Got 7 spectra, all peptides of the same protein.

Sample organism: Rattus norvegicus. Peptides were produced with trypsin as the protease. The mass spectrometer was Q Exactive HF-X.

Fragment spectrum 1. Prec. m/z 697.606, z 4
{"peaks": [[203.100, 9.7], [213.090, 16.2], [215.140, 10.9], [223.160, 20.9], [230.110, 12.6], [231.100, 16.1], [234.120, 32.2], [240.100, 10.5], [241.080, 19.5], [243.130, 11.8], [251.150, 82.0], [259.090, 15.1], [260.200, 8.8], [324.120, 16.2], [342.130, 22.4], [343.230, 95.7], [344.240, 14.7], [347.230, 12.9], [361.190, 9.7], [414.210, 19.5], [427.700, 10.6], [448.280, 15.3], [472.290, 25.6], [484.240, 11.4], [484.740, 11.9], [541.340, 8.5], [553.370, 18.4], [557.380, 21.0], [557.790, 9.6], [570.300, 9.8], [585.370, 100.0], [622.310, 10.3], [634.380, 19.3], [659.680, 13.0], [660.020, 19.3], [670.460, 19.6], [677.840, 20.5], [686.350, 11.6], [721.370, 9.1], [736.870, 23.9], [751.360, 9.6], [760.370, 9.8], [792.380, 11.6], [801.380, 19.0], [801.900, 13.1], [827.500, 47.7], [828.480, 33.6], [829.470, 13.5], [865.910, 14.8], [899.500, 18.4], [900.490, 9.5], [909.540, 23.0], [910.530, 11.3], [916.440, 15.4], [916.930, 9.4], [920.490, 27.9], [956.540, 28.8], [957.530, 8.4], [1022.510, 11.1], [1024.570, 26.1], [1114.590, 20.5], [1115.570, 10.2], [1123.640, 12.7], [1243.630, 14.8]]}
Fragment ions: {"y2": 260.200, "y3": 347.230, "y4": 448.280, "y6": 634.380, "y9": 899.500, "y11": 1114.590, "y11²⁺": 557.790, "y12": 1243.630, "y12²⁺": 622.310, "y13²⁺": 686.350, "y14²⁺": 736.870, "y15²⁺": 801.380, "y16²⁺": 865.910, "y17²⁺": 916.440, "b4": 472.290, "b5": 585.370, "b7": 827.500, "b8": 956.540, "y13-NH3²⁺": 677.840, "y15-H2O²⁺": 792.380, "a5": 557.380}
Interpretation: RLTTIIEETEETQESQAGHSVTSLK 0.99

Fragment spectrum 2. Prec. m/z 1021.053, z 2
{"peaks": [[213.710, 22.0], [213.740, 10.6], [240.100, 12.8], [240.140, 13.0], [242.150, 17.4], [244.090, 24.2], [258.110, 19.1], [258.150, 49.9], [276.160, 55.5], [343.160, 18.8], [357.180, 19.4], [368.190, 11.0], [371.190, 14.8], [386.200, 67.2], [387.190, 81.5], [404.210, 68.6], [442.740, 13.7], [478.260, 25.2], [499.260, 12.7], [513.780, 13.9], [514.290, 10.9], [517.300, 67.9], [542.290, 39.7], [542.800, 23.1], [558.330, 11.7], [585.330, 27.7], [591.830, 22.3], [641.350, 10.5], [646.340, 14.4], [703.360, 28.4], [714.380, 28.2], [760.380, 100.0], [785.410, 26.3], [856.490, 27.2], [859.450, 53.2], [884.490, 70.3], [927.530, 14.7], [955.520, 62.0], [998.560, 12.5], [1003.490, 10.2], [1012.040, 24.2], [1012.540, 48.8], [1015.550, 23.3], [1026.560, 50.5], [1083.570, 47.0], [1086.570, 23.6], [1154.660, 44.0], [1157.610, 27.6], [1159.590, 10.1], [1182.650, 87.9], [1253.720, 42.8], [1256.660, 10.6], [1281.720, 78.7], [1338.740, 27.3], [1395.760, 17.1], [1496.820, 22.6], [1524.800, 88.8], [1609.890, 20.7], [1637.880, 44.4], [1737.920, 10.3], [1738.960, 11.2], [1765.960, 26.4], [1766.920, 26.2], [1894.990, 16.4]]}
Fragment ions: {"y2": 276.160, "y3": 404.210, "y4": 517.300, "y5": 646.340, "y6": 703.360, "y7": 760.380, "y8": 859.450, "y10": 1015.550, "y11": 1086.570, "y12": 1157.610, "y13": 1256.660, "b5": 585.330, "b6": 714.380, "b7": 785.410, "b8": 884.490, "b9": 955.520, "b10": 1026.560, "b10²⁺": 513.780, "b11": 1083.570, "b11²⁺": 542.290, "b12": 1182.650, "b12²⁺": 591.830, "b13": 1281.720, "b13²⁺": 641.350, "b14": 1338.740, "b15": 1395.760, "b16": 1524.800, "b17": 1637.880, "b18": 1765.960, "b19": 1894.990, "y2-H2O": 258.150, "y3-H2O": 386.200, "y3-NH3": 387.190, "y10-H2O²⁺": 499.260, "a8": 856.490, "a9": 927.530, "a10": 998.560, "a13": 1253.720, "a17": 1609.890, "precursor-H2O²⁺": 1012.040, "precursor-NH3²⁺": 1012.540, "int(QE-H2O)": 240.100, "int(IQ)": 242.150, "int(QE)": 258.110, "int(VGGE)": 343.160, "int(EIQ)": 371.190}
Interpretation: RLSVEEAVAAGVVGGEIQEK 0.99

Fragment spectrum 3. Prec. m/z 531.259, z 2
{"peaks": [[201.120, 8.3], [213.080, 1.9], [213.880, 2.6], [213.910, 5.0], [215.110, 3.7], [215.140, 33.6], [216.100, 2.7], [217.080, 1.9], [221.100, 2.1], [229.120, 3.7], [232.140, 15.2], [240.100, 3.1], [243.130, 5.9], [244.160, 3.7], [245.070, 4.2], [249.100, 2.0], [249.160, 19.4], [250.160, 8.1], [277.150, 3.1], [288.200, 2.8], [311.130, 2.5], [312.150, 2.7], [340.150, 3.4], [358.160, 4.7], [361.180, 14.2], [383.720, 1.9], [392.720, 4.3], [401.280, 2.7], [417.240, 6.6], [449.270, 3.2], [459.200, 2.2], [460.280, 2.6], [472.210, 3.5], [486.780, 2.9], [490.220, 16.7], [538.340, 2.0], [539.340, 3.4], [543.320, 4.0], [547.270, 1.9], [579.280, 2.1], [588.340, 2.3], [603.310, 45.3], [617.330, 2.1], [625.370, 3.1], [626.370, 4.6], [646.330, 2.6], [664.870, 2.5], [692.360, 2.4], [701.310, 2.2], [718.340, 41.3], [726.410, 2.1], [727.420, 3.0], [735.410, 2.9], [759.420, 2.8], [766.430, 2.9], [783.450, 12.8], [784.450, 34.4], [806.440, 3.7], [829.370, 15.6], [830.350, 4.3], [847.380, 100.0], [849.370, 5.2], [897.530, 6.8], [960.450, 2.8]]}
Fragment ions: {"y2": 232.140, "y3": 361.180, "y4": 490.220, "y5": 603.310, "y6": 718.340, "y7": 847.380, "y8": 960.450, "b2": 215.140, "b4": 459.200, "y2-NH3": 215.110, "y4-H2O": 472.210, "y6-NH3": 701.310, "y7-H2O": 829.370, "y7-NH3": 830.350, "int(DL)": 229.120, "int(LED-H2O)": 340.150, "int(LED)": 358.160}
Interpretation: TLEDLEEGR 0.99

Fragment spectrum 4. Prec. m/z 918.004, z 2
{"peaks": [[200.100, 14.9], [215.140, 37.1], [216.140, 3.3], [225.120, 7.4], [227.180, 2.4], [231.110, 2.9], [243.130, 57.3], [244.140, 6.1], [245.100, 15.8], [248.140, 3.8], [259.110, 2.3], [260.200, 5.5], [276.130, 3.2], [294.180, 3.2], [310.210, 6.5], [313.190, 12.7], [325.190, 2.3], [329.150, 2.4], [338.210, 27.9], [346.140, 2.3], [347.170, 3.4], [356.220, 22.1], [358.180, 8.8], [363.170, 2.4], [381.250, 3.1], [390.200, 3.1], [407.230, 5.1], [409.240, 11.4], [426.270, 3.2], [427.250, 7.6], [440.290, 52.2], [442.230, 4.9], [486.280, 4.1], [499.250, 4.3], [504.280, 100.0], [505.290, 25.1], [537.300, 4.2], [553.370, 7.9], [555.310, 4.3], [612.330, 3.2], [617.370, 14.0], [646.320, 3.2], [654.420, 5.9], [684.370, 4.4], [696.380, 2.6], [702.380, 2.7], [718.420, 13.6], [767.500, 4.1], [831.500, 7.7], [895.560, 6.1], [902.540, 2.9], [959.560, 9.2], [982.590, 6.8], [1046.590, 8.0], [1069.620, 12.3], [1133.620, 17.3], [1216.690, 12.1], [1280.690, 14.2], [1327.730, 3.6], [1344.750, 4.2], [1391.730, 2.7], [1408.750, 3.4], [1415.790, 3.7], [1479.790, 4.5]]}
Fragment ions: {"y2": 260.200, "y3": 407.230, "y4": 504.280, "y5": 617.370, "y6": 718.420, "y7": 831.500, "y8": 902.540, "y9": 959.560, "y10": 1046.590, "y11": 1133.620, "y12": 1280.690, "y13": 1408.750, "y14": 1479.790, "b2": 243.130, "b3": 356.220, "b4": 427.250, "b5": 555.310, "b6": 702.380, "y3-NH3": 390.200, "y5-CH4SO": 553.370, "y6-CH4SO": 654.420, "y7-CH4SO": 767.500, "y9-CH4SO": 895.560, "y10-CH4SO": 982.590, "y11-CH4SO": 1069.620, "y12-CH4SO": 1216.690, "y13-CH4SO": 1344.750, "y13-NH3": 1391.730, "y14-CH4SO": 1415.790, "b2-H2O": 225.120, "b3-H2O": 338.210, "b4-H2O": 409.240, "b5-H2O": 537.300, "b6-H2O": 684.370, "a2": 215.140, "int(AQF)": 347.170, "int(LPM(ox))": 358.180, "int(LLAQ)": 426.270}
Interpretation: ELLAQFSSGALTLPM(ox)LK 0.99

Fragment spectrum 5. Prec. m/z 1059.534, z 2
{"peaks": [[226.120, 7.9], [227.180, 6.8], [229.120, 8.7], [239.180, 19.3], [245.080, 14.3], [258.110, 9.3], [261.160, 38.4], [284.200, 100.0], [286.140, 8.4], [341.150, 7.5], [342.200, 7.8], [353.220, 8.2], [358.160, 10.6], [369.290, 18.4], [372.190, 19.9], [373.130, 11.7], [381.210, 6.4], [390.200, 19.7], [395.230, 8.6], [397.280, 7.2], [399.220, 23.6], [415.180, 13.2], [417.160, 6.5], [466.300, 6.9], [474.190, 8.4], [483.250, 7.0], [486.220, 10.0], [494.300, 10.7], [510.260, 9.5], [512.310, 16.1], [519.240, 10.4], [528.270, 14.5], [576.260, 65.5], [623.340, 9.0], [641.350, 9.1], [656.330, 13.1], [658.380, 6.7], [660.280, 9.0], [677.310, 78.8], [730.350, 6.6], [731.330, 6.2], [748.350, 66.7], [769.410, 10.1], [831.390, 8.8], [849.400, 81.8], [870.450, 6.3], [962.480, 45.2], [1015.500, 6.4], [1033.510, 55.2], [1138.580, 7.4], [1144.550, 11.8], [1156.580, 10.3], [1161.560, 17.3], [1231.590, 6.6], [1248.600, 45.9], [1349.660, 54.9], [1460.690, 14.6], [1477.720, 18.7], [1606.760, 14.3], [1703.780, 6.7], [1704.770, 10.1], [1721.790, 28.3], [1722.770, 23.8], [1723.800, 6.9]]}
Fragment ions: {"y2": 261.160, "y3": 390.200, "y4": 519.240, "y5": 576.260, "y6": 677.310, "y7": 748.350, "y8": 849.400, "y9": 962.480, "y10": 1033.510, "y11": 1161.560, "y12": 1248.600, "y13": 1349.660, "y14": 1477.720, "y15": 1606.760, "y16": 1721.790, "b3": 284.200, "b4": 397.280, "b5": 512.310, "b6": 641.350, "b7": 769.410, "b8": 870.450, "b11": 1156.580, "y3-H2O": 372.190, "y6-NH3": 660.280, "y7-H2O": 730.350, "y7-NH3": 731.330, "y8-H2O": 831.390, "y10-H2O": 1015.500, "y11-NH3": 1144.550, "y12-NH3": 1231.590, "y14-NH3": 1460.690, "y16-H2O": 1703.780, "y16-NH3": 1704.770, "b5-H2O": 494.300, "b6-H2O": 623.340, "b11-H2O": 1138.580, "int(LD)": 229.120, "int(EQ)": 258.110, "int(LLD)": 342.200, "int(LDE)": 358.160, "int(TGEE)": 417.160, "int(LDEQ)": 486.220}
Interpretation: LGLLDEQTSQALTATGEENK 0.99

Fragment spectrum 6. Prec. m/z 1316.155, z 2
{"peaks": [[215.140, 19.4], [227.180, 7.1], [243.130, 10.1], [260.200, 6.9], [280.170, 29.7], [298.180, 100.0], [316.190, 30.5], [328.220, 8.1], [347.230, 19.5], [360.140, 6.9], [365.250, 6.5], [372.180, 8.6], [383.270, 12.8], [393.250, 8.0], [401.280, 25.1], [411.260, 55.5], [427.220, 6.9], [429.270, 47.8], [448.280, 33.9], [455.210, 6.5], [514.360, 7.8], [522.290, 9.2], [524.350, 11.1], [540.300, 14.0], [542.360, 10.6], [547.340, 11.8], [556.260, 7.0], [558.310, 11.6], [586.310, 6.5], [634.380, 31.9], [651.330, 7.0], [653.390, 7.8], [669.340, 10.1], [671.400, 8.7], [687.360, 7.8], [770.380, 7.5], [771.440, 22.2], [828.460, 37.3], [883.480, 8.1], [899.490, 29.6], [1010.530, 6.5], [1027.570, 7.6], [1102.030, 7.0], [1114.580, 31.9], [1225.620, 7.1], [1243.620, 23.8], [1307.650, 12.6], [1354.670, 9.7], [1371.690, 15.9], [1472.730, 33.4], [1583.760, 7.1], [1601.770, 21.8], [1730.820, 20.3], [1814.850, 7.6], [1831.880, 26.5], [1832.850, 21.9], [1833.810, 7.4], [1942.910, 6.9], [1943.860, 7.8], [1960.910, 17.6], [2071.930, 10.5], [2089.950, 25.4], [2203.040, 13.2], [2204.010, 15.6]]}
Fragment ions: {"y2": 260.200, "y3": 347.230, "y4": 448.280, "y5": 547.340, "y6": 634.380, "y7": 771.440, "y8": 828.460, "y9": 899.490, "y10": 1027.570, "y11": 1114.580, "y12": 1243.620, "y13": 1371.690, "y14": 1472.730, "y15": 1601.770, "y16": 1730.820, "y17": 1831.880, "y18": 1960.910, "y19": 2089.950, "y20": 2203.040, "y20²⁺": 1102.030, "b2": 215.140, "b3": 316.190, "b4": 429.270, "b5": 542.360, "b6": 671.400, "y10-NH3": 1010.530, "y12-H2O": 1225.620, "y13-NH3": 1354.670, "y15-H2O": 1583.760, "y17-NH3": 1814.850, "y18-H2O": 1942.910, "y18-NH3": 1943.860, "y19-H2O": 2071.930, "b3-H2O": 298.180, "b4-H2O": 411.260, "b5-H2O": 524.350, "b6-H2O": 653.390, "b8-H2O": 883.480, "a4": 401.280, "a5": 514.360, "precursor-NH3²⁺": 1307.650, "int(EET)": 360.140, "int(IEE)": 372.180}
Interpretation: LTTIIEETEETQESQAGHSVTSLK 0.99

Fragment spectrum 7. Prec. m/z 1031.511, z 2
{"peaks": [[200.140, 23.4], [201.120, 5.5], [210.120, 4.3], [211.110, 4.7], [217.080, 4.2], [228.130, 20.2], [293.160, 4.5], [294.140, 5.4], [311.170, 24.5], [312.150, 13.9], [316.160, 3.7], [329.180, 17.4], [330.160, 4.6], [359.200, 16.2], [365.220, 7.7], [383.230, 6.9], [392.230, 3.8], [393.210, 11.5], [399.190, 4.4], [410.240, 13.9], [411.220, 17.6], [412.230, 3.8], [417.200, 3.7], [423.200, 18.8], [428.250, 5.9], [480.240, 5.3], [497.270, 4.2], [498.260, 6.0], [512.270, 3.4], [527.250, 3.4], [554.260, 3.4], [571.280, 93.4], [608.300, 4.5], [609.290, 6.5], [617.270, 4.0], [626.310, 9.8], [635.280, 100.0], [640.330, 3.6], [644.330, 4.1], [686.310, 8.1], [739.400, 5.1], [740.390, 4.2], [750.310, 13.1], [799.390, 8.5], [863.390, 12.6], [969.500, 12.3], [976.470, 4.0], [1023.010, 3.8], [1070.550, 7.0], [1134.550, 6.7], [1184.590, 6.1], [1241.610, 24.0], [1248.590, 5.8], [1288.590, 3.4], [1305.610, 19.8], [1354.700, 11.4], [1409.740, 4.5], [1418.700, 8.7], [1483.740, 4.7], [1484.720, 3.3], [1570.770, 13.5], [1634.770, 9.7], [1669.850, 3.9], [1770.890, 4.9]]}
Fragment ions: {"y3": 423.200, "y5": 635.280, "y6": 750.310, "y7": 863.390, "y8": 976.470, "y10": 1134.550, "y11": 1248.590, "y12": 1305.610, "y13": 1418.700, "y15": 1634.770, "b2": 228.130, "b3": 329.180, "b4": 428.250, "b6": 644.330, "y5-CH4SO": 571.280, "y5-H2O": 617.270, "y6-CH4SO": 686.310, "y7-CH4SO": 799.390, "y9-CH4SO": 969.500, "y10-CH4SO": 1070.550, "y11-CH4SO": 1184.590, "y12-CH4SO": 1241.610, "y12-NH3": 1288.590, "y13-CH4SO": 1354.700, "y14-CH4SO": 1483.740, "y15-CH4SO": 1570.770, "y17-CH4SO": 1770.890, "b2-H2O": 210.120, "b2-NH3": 211.110, "b3-H2O": 311.170, "b3-NH3": 312.150, "b4-H2O": 410.240, "b4-NH3": 411.220, "b5-H2O": 497.270, "b5-NH3": 498.260, "b6-H2O": 626.310, "b7-H2O": 739.400, "b7-NH3": 740.390, "b14-H2O": 1409.740, "a2": 200.140, "precursor-NH3²⁺": 1023.010, "int(SE)": 217.080, "int(TVSE)": 417.200}
Interpretation: QVTVSELGNTGILDPDTM(ox)R 0.99

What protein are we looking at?
Epiplakin 1 (Eppk1, A0A8I6AHY5).